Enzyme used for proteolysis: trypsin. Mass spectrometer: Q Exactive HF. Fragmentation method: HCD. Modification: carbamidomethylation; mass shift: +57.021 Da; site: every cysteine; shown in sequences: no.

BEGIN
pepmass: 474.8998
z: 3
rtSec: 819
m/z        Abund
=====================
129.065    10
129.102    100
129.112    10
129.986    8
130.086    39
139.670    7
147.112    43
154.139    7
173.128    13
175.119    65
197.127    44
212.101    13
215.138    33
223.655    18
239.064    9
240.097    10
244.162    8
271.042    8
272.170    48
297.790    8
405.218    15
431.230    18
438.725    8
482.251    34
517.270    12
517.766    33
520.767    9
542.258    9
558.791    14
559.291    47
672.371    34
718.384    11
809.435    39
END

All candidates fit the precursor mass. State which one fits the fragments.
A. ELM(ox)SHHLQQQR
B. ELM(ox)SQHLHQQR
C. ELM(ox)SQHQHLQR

A, ELM(ox)SHHLQQQR. The b and y ion matches total 7 for A, 3 for B and 2 for C.

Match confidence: 0.99
Explained peaks: {"175.119": "y1", "559.291": "y4", "809.435": "y6", "672.371": "y5", "215.138": "a2", "431.230": "y3", "405.218": "y6^2", "517.270": "y8^2", "129.112": "imm(R)", "542.258": "y4-NH3"}